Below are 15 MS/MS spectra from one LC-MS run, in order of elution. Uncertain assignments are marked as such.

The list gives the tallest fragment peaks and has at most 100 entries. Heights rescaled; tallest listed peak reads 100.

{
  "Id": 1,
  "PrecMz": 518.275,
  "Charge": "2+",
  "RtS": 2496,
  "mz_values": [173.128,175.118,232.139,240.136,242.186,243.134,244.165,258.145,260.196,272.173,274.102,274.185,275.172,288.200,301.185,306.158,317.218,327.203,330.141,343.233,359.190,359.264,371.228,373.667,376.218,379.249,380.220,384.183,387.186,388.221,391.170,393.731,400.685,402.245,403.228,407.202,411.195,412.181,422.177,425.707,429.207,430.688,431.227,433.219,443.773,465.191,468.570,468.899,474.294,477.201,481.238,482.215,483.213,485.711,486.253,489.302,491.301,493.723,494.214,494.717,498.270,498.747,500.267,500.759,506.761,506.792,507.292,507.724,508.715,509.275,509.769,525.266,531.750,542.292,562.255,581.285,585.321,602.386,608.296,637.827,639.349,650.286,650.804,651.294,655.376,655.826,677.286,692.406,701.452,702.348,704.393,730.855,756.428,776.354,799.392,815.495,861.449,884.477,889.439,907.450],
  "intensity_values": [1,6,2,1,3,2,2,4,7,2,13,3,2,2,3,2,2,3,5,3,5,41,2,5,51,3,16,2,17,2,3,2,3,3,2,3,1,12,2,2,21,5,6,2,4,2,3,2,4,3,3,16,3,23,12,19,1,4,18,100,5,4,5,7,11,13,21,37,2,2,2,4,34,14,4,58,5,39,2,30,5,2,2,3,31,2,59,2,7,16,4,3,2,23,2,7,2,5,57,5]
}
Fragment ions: 260.196 y_2 +LK, 359.264 y_3 +V, 474.294 y_4 +D, 380.220 y_6++ +RE, 433.219 b_3 +FQ(deam)R, 562.255 b_4 +E, 677.286 b_5 +D, 776.354 b_6 +V, 889.439 b_7 +L, 242.186 y_2-H2O, 585.321 y_5-H2O, 330.141 b_5-H2O++, 861.449 a_7, 509.275 p-H2O++
Suggested sequence: FQ(deam)REDVLK
Chance of being right: 98%
Mods: deamidation on Q2
Formula: C46H74N12O15
Explained intensity: 22%
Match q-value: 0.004

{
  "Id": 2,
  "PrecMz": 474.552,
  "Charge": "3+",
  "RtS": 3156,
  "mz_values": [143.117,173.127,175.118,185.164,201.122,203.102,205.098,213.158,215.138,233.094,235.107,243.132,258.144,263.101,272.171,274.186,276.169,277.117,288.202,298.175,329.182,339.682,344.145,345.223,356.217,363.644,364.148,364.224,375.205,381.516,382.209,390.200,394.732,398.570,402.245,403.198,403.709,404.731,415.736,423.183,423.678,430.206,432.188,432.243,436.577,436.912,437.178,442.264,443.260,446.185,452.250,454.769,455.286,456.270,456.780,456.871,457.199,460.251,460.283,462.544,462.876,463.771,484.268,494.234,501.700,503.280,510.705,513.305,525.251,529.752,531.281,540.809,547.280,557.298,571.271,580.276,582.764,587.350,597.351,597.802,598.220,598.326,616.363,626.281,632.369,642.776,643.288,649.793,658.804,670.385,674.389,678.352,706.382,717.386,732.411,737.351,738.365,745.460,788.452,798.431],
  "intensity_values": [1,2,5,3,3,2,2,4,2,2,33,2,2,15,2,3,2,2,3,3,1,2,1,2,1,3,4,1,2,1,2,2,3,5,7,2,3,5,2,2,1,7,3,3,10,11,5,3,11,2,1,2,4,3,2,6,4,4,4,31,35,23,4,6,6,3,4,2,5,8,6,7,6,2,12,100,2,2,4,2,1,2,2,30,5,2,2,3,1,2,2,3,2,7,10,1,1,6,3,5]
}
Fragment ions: 175.118 y_1 +R, 274.186 y_2 +V, 402.245 y_3 +Q, 531.281 y_4 +E, 678.352 y_5 +F, 339.682 y_5++, 403.709 y_6++ +Q, 529.752 y_8++ +N(deam)H, 580.276 y_9++ +T, 263.101 b_2 +N(deam)F, 364.148 b_3 +T, 446.185 b_7++, 510.705 b_8++ +E, 571.271 y_9-H2O++, 598.220 b_5-H2O, 363.644 b_6-H2O++, 437.178 b_7-H2O++, 501.700 b_8-H2O++, 235.107 a_2
Suggested sequence: N(deam)FTN(deam)HQFEQVR
Chance of being right: 65%
Other contenders: N(deam)FTNHQ(deam)FEQVR, probability 35%
The peaks do not settle the modification site.

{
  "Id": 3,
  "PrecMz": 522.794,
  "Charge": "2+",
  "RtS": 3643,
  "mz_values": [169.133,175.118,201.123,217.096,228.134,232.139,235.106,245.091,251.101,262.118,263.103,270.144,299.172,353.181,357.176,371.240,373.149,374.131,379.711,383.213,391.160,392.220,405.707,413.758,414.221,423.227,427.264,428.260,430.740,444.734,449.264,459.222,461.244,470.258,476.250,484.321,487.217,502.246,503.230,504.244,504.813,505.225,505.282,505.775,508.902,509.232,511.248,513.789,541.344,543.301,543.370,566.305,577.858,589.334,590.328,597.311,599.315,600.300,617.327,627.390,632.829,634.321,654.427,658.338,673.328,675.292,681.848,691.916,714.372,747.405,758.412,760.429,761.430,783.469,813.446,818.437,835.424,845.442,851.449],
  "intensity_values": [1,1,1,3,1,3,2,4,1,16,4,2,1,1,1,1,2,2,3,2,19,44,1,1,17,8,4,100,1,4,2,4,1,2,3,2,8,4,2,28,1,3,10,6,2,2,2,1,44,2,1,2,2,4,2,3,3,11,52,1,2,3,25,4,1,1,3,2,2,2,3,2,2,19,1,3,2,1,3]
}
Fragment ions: 175.118 y_1 +R, 232.139 y_2 +G, 428.260 y_4 +PV, 541.344 y_5 +I, 654.427 y_6 +I, 783.469 y_7 +Q(deam), 449.264 y_8++ +N, 262.118 b_2 +FN, 391.160 b_3 +Q(deam), 504.244 b_4 +I, 617.327 b_5 +I, 813.446 b_7 +PV, 245.091 b_2-NH3, 373.149 b_3-H2O, 374.131 b_3-NH3, 487.217 b_4-NH3, 599.315 b_5-H2O, 600.300 b_5-NH3, 476.250 a_4, 589.334 a_5, 513.789 p-H2O++, 357.176 internal NQ(deam)I, 470.258 internal NQ(deam)II
Suggested sequence: FNQ(deam)IIPVGR
Chance of being right: 99%
Mods: deamidation on Q3
Formula: C48H77N13O13
Explained intensity: 65%
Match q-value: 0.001

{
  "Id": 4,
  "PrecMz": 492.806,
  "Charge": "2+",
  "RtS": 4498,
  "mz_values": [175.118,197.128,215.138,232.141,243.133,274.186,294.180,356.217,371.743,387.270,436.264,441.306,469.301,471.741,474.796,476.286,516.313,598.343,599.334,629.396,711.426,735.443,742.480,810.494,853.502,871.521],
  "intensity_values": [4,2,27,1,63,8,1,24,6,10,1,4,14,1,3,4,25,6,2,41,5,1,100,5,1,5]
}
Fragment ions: 175.118 y_1 +R, 274.186 y_2 +V, 387.270 y_3 +I, 516.313 y_4 +E, 629.396 y_5 +L, 742.480 y_6 +I, 371.743 y_6++, 871.521 y_7 +Q(deam), 436.264 y_7++, 243.133 b_2 +IQ(deam), 356.217 b_3 +I, 469.301 b_4 +L, 598.343 b_5 +E, 711.426 b_6 +I, 810.494 b_7 +V, 215.138 a_2, 441.306 a_4
Suggested sequence: IQ(deam)ILEIVR
Chance of being right: 99%
Mods: deamidation on Q2
Formula: C45H81N11O13
Explained intensity: 95%
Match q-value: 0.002

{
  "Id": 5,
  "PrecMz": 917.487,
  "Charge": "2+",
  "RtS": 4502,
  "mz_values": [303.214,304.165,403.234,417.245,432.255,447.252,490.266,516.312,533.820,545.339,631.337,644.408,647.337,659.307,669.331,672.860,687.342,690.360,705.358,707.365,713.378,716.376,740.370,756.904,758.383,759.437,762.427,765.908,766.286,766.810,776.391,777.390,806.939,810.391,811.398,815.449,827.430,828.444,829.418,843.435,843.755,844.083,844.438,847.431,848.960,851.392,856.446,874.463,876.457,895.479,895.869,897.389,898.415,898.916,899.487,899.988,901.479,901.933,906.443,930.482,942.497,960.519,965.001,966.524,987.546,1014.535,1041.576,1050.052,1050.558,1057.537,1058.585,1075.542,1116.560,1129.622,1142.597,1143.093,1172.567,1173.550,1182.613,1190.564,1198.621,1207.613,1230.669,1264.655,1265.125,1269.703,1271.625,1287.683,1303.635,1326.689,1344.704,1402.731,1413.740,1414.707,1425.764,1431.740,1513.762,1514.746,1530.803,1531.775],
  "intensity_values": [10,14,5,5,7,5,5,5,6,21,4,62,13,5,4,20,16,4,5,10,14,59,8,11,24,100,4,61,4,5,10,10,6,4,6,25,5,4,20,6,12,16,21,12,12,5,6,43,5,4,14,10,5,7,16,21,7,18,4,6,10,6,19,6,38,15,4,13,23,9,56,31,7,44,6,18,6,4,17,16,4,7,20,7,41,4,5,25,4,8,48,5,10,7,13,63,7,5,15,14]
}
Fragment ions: 303.214 y_2 +RK, 432.255 y_3 +E, 545.339 y_4 +I, 644.408 y_5 +V, 759.437 y_6 +N(deam), 874.463 y_7 +D, 987.546 y_8 +L, 1058.585 y_9 +A, 1129.622 y_10 +A, 1230.669 y_11 +T, 1287.683 y_12 +G, 1344.704 y_13 +G, 672.860 y_13++, 1431.740 y_14 +S, 716.376 y_14++, 1530.803 y_15 +V, 765.908 y_15++, 815.449 y_16++ +V, 304.165 b_3 +GFV, 403.234 b_4 +V, 490.266 b_5 +S, 705.358 b_8 +GGT, 776.391 b_9 +A, 847.431 b_10 +A, 960.519 b_11 +L, 1075.542 b_12 +D, 1190.564 b_13 +N(deam), 1402.731 b_15 +VI, 1531.775 b_16 +E, 844.438 b_17++ +R, 856.446 y_7-H2O, 1326.689 y_13-H2O, 1413.740 y_14-H2O, 1414.707 y_14-NH3, 707.365 y_14-H2O++, 756.904 y_15-H2O++, 806.939 y_16-NH3++, 687.342 b_8-H2O, 758.383 b_9-H2O, 829.418 b_10-H2O, 942.497 b_11-H2O, 1057.537 b_12-H2O, 1172.567 b_13-H2O, 1173.550 b_13-NH3, 1271.625 b_14-H2O, 1513.762 b_16-H2O, 1514.746 b_16-NH3
Suggested sequence: GFVVSGGTAALDN(deam)VIERK
Chance of being right: 99%
Mods: deamidation on N13
Formula: C80H132N22O27
Explained intensity: 68%
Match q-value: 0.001

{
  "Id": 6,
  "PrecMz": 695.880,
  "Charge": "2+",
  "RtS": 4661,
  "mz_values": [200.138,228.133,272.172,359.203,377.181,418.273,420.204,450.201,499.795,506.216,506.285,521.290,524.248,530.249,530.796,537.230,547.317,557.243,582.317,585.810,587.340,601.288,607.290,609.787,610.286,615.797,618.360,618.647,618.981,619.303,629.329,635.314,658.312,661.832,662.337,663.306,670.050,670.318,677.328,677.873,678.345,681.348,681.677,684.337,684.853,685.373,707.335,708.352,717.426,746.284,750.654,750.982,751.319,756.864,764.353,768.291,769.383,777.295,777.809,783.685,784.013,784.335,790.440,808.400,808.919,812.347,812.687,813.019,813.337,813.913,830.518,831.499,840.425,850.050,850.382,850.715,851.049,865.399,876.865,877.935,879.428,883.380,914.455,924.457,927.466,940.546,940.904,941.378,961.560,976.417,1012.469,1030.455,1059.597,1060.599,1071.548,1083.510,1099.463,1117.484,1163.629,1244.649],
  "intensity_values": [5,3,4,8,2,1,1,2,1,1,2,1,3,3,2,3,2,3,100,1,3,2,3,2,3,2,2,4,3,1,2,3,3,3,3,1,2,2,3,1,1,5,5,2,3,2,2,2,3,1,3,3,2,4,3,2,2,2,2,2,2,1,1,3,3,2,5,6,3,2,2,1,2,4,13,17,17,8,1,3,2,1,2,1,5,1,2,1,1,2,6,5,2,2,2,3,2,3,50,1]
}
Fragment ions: -
Suggested sequence: unidentified

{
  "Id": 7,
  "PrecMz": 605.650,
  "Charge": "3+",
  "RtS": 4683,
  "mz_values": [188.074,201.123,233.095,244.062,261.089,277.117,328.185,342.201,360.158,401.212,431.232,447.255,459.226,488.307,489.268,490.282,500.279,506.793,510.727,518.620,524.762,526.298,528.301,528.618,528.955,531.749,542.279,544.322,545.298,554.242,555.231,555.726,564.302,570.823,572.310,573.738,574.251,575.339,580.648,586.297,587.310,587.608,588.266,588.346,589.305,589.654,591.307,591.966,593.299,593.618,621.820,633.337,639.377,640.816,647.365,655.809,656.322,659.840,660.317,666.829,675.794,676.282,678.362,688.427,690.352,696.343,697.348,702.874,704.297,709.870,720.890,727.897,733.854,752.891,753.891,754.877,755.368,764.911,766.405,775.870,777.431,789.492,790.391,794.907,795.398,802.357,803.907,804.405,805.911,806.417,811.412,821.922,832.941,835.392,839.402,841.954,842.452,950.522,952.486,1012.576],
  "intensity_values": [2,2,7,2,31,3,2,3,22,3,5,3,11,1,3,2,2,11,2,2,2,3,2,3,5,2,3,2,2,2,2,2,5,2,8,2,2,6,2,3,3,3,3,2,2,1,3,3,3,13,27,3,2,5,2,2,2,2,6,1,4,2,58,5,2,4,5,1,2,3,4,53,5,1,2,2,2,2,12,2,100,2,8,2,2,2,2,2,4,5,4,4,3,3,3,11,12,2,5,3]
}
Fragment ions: -
Suggested sequence: none found

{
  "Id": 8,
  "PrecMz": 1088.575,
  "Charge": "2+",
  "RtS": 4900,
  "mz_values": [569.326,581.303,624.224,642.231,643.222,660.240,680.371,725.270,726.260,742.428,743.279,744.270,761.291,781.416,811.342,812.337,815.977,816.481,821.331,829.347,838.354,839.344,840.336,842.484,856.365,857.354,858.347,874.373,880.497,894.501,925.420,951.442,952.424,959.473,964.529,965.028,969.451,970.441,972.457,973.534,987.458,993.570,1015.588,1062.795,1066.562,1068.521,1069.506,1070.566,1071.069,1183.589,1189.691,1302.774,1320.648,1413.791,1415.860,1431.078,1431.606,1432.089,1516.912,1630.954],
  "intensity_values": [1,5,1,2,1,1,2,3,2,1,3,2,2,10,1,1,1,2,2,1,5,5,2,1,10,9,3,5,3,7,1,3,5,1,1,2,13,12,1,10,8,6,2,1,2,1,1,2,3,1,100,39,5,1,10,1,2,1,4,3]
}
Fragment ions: 581.303 y_4, 680.371 y_5 +V, 781.416 y_6 +T, 894.501 y_7 +I, 993.570 y_8 +V, 1189.691 y_10 +PV, 1302.774 y_11 +I, 1415.860 y_12 +I, 1516.912 y_13 +T, 1630.954 y_14 +N, 815.977 y_14++, 880.497 y_15++ +E, 973.534 y_17++ +GQ(deam), 660.240 b_6, 761.291 b_7 +T, 874.373 b_8 +I, 987.458 b_9 +I, 1183.589 b_11 +PV, 964.529 y_17-H2O++, 965.028 y_17-NH3++, 642.231 b_6-H2O, 643.222 b_6-NH3, 743.279 b_7-H2O, 744.270 b_7-NH3, 856.365 b_8-H2O, 857.354 b_8-NH3, 969.451 b_9-H2O, 970.441 b_9-NH3, 816.481 y_14++ isotope
Suggested sequence: TQ(deam)GQ(deam)ENTIIPVVITVYKDR
Chance of being right: 98%
Mods: deamidation on Q2 and deamidation on Q4
Formula: C96H158N24O33
Explained intensity: 81%
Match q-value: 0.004

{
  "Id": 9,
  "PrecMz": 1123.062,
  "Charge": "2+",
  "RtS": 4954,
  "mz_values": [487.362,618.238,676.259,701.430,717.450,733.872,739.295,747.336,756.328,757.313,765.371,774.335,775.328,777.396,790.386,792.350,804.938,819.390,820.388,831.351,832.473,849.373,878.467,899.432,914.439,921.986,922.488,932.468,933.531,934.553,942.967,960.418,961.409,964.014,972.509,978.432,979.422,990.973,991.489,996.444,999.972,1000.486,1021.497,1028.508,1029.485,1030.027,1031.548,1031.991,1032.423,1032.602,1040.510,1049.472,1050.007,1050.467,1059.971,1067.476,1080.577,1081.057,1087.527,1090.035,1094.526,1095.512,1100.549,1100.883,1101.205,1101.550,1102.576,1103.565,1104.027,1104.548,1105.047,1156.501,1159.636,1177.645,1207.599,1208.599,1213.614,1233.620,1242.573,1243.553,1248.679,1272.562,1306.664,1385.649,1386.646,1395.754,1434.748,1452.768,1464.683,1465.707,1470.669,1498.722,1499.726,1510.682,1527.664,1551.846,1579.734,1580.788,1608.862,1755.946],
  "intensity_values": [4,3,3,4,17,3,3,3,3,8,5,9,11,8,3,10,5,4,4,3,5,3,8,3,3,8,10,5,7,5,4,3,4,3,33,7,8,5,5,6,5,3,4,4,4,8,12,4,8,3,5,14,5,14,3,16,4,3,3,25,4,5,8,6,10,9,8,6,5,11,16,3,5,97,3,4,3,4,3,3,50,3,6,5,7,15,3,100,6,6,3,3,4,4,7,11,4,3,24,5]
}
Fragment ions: 487.362 y_4, 717.450 y_6 +TE, 832.473 y_7 +D, 933.531 y_8 +T, 1080.577 y_9 +F, 1177.645 y_10 +P, 1248.679 y_11 +A, 1395.754 y_12 +F, 1452.768 y_13 +G, 1551.846 y_14 +V, 1608.862 y_15 +G, 804.938 y_15++, 1755.946 y_16 +F, 878.467 y_16++, 921.986 y_17++ +S, 972.509 y_18++ +T, 1030.027 y_19++ +D, 792.350 b_8, 849.373 b_9 +G, 996.444 b_10 +F, 1067.476 b_11 +A, 1527.664 b_15, 999.972 b_19++, 1159.636 y_10-H2O, 1434.748 y_13-H2O, 964.014 y_18-NH3++, 1021.497 y_19-NH3++, 676.259 b_7-NH3, 774.335 b_8-H2O, 775.328 b_8-NH3, 831.351 b_9-H2O, 978.432 b_10-H2O, 979.422 b_10-NH3, 1049.472 b_11-H2O, 1050.467 b_11-NH3, 990.973 b_19-H2O++, 1040.510 b_20-H2O++, 922.488 y_17++ isotope
Suggested sequence: ANDTSFGVGFAPFTDTEKLVK picked at isotope +1
Chance of being right: 99%
Mods: none
Formula: C102H154N24O33
Explained intensity: 63%
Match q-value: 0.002

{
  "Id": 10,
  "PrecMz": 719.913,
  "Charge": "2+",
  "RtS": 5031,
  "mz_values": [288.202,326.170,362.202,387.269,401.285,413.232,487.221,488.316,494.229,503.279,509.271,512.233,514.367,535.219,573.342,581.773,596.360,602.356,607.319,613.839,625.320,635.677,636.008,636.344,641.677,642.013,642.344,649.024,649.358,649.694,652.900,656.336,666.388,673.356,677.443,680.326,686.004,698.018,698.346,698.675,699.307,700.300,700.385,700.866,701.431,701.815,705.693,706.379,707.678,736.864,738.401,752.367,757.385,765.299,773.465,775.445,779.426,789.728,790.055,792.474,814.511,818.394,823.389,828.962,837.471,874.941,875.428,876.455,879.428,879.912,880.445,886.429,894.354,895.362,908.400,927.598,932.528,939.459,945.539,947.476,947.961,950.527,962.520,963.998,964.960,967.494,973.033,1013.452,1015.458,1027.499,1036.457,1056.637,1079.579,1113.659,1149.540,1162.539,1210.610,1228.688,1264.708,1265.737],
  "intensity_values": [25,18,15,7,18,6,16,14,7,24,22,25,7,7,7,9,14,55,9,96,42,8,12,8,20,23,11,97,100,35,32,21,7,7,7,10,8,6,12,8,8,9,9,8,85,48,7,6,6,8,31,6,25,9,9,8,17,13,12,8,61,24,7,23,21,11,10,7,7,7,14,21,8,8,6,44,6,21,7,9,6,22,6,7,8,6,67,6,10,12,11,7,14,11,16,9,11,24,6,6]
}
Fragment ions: 288.202 y_2 +IR, 387.269 y_3 +V, 488.316 y_4 +T, 602.356 y_5 +N, 701.431 y_6 +V, 814.511 y_7 +I, 927.598 y_8 +L, 1056.637 y_9 +E, 1113.659 y_10 +G, 1228.688 y_11 +D, 326.170 b_3 +PLD, 512.233 b_5 +GE, 625.320 b_6 +L, 738.401 b_7 +I, 837.471 b_8 +V, 1264.708 b_12, 494.229 b_5-H2O
Suggested sequence: PLDGELIVNTVIR
Chance of being right: 99%
Mods: none
Formula: C64H111N17O20
Explained intensity: 27%
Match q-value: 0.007

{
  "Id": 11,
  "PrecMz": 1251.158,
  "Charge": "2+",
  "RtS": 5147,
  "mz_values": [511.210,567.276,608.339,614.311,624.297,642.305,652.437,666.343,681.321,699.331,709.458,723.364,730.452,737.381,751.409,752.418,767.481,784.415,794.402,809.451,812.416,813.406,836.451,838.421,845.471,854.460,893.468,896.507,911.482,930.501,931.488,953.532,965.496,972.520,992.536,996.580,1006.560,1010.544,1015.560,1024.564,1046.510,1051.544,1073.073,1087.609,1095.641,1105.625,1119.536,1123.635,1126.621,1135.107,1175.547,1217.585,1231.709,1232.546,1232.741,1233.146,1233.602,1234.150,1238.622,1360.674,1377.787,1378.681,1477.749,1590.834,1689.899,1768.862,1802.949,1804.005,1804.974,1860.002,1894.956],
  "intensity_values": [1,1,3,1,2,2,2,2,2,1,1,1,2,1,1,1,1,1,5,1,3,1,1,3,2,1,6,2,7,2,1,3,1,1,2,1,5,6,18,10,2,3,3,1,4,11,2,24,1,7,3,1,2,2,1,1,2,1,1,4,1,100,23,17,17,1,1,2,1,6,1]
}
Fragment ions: 608.339 y_5, 737.381 y_6 +E, 838.421 y_7 +T, 1051.544 y_9 +NV, 1378.681 y_12 +PTQ(deam), 1477.749 y_13 +V, 1590.834 y_14 +L, 1689.899 y_15 +V, 1860.002 y_17 +GI, 930.501 y_17++, 1015.560 y_19++ +GI, 1073.073 y_20++ +D, 642.305 b_7, 699.331 b_8 +G, 812.416 b_9 +I, 911.482 b_10 +V, 1024.564 b_11 +L, 1123.635 b_12 +V, 1360.674 y_12-H2O, 836.451 y_15-H2O++, 511.210 b_6-H2O, 624.297 b_7-H2O, 681.321 b_8-H2O, 794.402 b_9-H2O, 893.468 b_10-H2O, 1006.560 b_11-H2O, 1105.625 b_12-H2O, 614.311 a_7, 784.415 a_9, 1095.641 a_12
Suggested sequence: GGIEDGIGIVLVPTQ(deam)NVTEFKEGK
Chance of being right: 90%
Mods: deamidation on Q15
Formula: C111H181N27O38
Explained intensity: 80%
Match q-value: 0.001

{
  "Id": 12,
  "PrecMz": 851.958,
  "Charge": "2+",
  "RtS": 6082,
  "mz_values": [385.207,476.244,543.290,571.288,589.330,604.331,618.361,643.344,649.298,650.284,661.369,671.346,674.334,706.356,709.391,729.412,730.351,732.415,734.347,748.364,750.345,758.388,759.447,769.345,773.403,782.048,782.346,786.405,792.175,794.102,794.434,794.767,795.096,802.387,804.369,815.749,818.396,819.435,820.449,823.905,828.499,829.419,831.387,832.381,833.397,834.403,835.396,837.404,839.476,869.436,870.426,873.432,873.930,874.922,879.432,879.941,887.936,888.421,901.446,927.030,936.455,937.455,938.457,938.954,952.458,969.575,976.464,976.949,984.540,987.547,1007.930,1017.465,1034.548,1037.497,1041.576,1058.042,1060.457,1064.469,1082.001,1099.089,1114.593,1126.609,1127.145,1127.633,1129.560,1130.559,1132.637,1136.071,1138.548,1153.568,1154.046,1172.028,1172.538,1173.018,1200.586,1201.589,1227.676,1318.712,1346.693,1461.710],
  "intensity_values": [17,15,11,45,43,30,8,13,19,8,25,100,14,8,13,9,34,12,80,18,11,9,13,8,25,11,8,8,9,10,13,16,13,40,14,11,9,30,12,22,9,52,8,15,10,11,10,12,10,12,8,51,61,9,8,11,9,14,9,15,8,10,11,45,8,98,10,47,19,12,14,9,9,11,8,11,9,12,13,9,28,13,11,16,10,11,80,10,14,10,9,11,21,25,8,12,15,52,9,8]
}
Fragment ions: 476.244 y_4, 589.330 y_5 +L, 969.575 y_9, 1132.637 y_10 +Y, 1318.712 y_11 +W, 709.391 y_12++ +V, 385.207 b_4, 571.288 b_5 +W, 734.347 b_6 +Y, 1114.593 b_10, 1227.676 b_11 +L, 829.419 b_7-H2O, 543.290 a_5, 706.356 a_6
Suggested sequence: AN(deam)VVWYLPGILAETR
Chance of being right: 95%
Mods: deamidation on N2
Formula: C80H123N19O22
Explained intensity: 29%
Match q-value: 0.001

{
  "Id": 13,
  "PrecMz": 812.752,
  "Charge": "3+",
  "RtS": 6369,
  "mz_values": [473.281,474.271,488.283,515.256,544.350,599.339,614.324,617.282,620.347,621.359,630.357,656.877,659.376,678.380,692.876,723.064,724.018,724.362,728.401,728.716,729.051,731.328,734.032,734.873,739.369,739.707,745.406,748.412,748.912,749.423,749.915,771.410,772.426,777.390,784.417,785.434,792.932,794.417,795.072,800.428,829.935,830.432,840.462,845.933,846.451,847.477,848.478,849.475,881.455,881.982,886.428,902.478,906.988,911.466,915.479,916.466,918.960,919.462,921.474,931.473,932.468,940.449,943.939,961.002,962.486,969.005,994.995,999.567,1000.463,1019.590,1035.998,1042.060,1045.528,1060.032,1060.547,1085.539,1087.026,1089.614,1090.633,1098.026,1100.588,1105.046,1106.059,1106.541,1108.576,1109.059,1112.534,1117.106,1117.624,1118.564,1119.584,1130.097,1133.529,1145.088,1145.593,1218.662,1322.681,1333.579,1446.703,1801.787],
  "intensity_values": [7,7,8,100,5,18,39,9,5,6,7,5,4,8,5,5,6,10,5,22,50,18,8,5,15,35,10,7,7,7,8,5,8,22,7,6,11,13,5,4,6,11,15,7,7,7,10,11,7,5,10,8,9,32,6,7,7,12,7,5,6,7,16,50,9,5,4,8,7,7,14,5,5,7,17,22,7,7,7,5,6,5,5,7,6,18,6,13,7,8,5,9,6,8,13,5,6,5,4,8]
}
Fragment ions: 515.256 y_4, 614.324 y_5 +V, 777.390 y_6 +Y, 940.449 y_7 +Y, 918.960 y_15++, 599.339 b_6, 1109.059 y_19-H2O++, 678.380 b_7-H2O, 919.462 y_15++ isotope
Suggested sequence: VTGLDIPIPFALEEYYVPNER picked at isotope +1
Chance of being right: 90%
Mods: none
Formula: C114H171N25O34
Explained intensity: 21%
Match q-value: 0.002

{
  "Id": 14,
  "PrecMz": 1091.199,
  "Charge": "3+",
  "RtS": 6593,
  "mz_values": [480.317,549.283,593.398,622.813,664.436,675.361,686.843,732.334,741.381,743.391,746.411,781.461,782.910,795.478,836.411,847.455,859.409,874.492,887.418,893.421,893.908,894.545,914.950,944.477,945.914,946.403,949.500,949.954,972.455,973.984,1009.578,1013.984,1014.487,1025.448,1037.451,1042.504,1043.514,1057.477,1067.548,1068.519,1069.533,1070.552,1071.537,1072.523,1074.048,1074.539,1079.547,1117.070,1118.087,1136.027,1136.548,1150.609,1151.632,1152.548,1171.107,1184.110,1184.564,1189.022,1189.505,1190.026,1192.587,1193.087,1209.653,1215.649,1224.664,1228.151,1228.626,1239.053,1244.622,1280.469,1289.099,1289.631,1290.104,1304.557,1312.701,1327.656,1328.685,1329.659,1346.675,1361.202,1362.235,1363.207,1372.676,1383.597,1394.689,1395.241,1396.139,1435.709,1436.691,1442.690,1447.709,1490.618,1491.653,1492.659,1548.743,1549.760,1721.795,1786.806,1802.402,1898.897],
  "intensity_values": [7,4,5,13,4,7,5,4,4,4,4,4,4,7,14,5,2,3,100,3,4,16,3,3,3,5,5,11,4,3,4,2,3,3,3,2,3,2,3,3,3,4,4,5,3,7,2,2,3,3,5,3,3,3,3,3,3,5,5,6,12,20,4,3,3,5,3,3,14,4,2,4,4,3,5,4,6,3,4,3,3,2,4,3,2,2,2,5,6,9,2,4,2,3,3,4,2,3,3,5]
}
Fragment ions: 887.418 y_8, 549.283 y_10++ +PI, 1244.622 y_11 +F, 622.813 y_11++, 1372.676 y_12 +Q, 686.843 y_12++, 743.391 y_13++ +I, 914.950 y_16++ +PDM, 972.455 y_17++ +D, 1189.022 y_21++, 1396.139 y_25++, 480.317 b_5, 593.398 b_6 +I, 664.436 b_7 +A, 795.478 b_8 +M, 894.545 b_9 +V, 1009.578 b_10 +D, 1224.664 b_12 +TN, 1327.656 b_13 +C, 1442.690 b_14 +D, 1898.897 b_18, 1079.547 y_10-H2O, 732.334 internal PDMIQF
Suggested sequence: LGIPVIAMVDTNCDPDMIQFPIPSNDDAIR picked at isotope +1
Chance of being right: 90%
Mods: none
Formula: C142H228N36O46S3
Explained intensity: 42%
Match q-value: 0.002

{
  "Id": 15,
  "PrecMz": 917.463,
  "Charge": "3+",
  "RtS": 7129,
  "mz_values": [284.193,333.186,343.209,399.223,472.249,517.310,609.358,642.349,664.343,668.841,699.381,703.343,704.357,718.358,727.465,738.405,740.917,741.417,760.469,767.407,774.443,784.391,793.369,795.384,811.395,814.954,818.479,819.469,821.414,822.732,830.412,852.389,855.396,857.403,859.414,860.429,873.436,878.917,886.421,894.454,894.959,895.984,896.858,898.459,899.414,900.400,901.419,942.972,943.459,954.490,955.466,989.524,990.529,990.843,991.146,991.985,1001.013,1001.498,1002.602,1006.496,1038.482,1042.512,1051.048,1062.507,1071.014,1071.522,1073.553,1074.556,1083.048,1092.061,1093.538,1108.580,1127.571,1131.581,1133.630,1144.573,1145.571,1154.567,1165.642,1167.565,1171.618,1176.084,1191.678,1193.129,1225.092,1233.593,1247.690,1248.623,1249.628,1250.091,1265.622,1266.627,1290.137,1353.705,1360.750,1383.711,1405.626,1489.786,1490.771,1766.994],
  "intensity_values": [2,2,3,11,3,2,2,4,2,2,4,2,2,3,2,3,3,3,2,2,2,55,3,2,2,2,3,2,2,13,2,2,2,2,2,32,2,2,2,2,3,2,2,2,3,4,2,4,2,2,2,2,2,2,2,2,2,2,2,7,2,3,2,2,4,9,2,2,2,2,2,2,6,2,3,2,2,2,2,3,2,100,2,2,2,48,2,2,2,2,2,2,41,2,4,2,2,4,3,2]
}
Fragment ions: 718.358 y_6, 1074.556 y_9 +KID, 668.841 y_11++ +FD, 704.357 y_12++ +A, 821.414 y_14++ +YA, 1006.496 y_17++ +QEI, 1071.014 y_18++ +E, 1127.571 y_19++ +L, 1176.084 y_20++ +P, 1233.593 y_21++ +D, 822.732 y_21+++, 1290.137 y_22++ +L, 860.429 y_22+++, 284.193 b_3 +AVL, 399.223 b_4 +D, 609.358 b_6 +PL, 738.405 b_7 +E, 1108.580 b_10 +QEI, 1062.507 y_18-NH3++, 1167.565 y_20-NH3++, 1225.092 y_21-NH3++, 1071.522 y_18++ isotope
Suggested sequence: AVLDPLEQEIYAAFDKIDALEEEK picked at isotope +1
Chance of being right: 90%
Mods: none
Formula: C124H193N27O43
Explained intensity: 57%
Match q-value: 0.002

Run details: Protein digestion was performed with trypsin. How were the spectra acquired? On LTQ Orbitrap Velos, using CID.